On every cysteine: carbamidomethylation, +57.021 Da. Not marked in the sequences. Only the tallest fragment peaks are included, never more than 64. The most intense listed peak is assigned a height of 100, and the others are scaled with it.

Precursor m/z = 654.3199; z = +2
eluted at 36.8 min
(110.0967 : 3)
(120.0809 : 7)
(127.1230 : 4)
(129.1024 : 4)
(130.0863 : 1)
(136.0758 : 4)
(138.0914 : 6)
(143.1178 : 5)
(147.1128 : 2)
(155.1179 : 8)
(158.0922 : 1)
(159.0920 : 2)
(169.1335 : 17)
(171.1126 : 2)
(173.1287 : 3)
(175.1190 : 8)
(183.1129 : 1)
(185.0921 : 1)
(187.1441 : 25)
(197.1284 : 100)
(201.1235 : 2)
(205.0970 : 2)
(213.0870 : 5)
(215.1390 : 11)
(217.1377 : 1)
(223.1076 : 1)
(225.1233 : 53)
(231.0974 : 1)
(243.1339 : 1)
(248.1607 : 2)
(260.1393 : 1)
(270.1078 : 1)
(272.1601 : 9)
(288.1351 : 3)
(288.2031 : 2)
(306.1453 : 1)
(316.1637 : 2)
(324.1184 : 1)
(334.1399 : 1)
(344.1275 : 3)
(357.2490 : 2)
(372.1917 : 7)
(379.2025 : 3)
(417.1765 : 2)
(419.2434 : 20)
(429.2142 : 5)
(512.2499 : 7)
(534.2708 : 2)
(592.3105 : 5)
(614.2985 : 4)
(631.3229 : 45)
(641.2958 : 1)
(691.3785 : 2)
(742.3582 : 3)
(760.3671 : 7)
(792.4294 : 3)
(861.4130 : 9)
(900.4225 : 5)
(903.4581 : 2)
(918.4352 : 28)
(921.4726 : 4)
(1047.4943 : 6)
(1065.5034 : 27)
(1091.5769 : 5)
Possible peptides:
1) [Acetyl]-TVFGTEPDMIR, probability 99%
Theoretical neutral mass: 1306.6227 Da; Intensity explained: 53%; Protein match: Beta-Ala-His dipeptidase (CNDP1, Q96KN2); Observed mass: 1306.625 Da; Order not fixed by the main ion series: T1-V2
Fragment annotation: y1 at 175.1190, y2 at 288.2031, y3 at 419.2434, y4 at 534.2708, y5 at 631.3229, y5(2+) at 316.1637, y6 at 760.3671, y7 at 861.4130, y8 at 918.4352, y9 at 1065.5034, b2 at 243.1339, y1-NH3 at 158.0922, y5-NH3 at 614.2985, y6-H2O at 742.3582, y8-H2O at 900.4225, y9-H2O at 1047.4943, b2-H2O at 225.1233, b3-H2O at 372.1917, b4-H2O at 429.2142, a2 at 215.1390, PD-CO internal at 185.0921, FG internal at 205.0970, PD internal at 213.0870, TE internal at 231.0974, FGT-H2O internal at 288.1351, FGT internal at 306.1453, PDM internal at 344.1275, imm(F) at 120.0809

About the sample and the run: This one is from Homo sapiens. The protease here was trypsin. Fragmentation mode: HCD.